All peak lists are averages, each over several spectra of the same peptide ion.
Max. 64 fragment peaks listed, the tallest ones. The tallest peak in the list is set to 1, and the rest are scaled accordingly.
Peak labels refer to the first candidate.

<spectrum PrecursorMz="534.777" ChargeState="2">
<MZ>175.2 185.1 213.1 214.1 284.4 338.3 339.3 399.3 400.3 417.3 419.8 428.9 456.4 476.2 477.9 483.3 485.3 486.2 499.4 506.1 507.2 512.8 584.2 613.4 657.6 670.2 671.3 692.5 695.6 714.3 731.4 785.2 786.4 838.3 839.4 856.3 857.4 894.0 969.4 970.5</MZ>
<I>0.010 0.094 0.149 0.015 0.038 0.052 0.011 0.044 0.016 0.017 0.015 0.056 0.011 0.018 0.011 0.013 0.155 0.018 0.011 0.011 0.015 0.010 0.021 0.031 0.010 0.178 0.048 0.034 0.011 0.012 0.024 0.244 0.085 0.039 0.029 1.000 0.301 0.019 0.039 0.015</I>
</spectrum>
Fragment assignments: 185.1 a(2), 213.1 b(2), 338.3 y(2), 399.3 b(4), 400.3 b(4) 13C, 428.9 y(7) 2+, 485.3 y(3) or y(8) 2+, 584.2 b(6), 613.4 y(4), 670.2 y(5), 671.3 y(5) 13C, 731.4 b(7), 785.2 y(6), 838.3 y(7)-H2O, 856.3 y(7), 857.4 y(7) 13C, 969.4 y(8), 970.5 y(8) 13C
Candidate: VLADGQFYR
Confidence: 99%
Modifications: none; Formula: C49H73N13O14; Explained intensity: 86%; Cleavages seen: 7 of 8; Organism: Escherichia coli

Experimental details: Sample: Escherichia coli. For these spectra the fragmentation method was CID. Fragments were measured at unit resolution, so match them within 0.5 m/z.